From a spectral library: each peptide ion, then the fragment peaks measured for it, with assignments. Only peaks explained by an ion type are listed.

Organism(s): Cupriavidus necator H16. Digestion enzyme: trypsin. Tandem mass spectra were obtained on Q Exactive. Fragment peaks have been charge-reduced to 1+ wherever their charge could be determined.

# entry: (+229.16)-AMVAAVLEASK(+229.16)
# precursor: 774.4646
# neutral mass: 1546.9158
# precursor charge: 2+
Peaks
{1547.926, 100}(prec) {230.171, 41}(whole tag) {432.250, 30}(b2) {673.392, 28}(b5) {301.209, 25}(b1) {602.355, 23}(b4)
{531.318, 22}(b3) {772.461, 22}(b6) {776.473, 16}(y5) {534.346, 16}(y3) {1017.616, 14}(y8) {463.309, 12}(y2)
{376.277, 11}(y1) {663.389, 11}(y4) {946.579, 11}(y7) {273.214, 10}(a1) {1014.587, 9}(b8) {875.542, 9}(y6)
{885.544, 8}(b7) {503.323, 8}(a3) {404.254, 7}(a2) {1116.684, 6}(y9) {1247.724, 5}(y10) {1085.624, 4}(b9)
{744.466, 3}(a6) {645.393, 2}(a5) {242.151, 2}(int(VAA)) {1172.656, 2}(b10) {373.192, 2}(int(MVAA)) {574.361, 2}(a4)
{302.154, 1}(int(MVA))
Confidence in the match: 99%

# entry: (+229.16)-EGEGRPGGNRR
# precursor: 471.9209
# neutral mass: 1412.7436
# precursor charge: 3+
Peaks
{175.120, 100}(y1) {1413.759, 75}(prec) {112.088, 39}(imm. R-NH3) {758.404, 35}(b5) {545.279, 22}(b3) {230.172, 18}(whole tag)
{517.285, 13}(a3) {602.300, 12}(b4) {426.733, 11}(y8-NH3++) {465.920, 10}(prec-H2O+++) {320.173, 10}(y6-NH3++) {359.213, 9}(b1)
{102.056, 9}(imm. E) {157.110, 8}(y1-H2O)
Confidence in the match: 99%

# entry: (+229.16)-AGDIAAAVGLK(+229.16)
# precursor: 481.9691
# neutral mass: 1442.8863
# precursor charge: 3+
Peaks
{376.278, 100}(y1) {657.380, 97}(b5) {546.383, 95}(y3) {728.417, 75}(b6) {230.172, 67}(whole tag) {586.342, 53}(b4)
{473.258, 51}(b3) {489.362, 44}(y2) {799.454, 38}(b7) {645.451, 16}(y4) {143.119, 16}(int(AV-CO)) {700.421, 6}(a6)
{171.114, 5}(int(AV))
Confidence in the match: 99%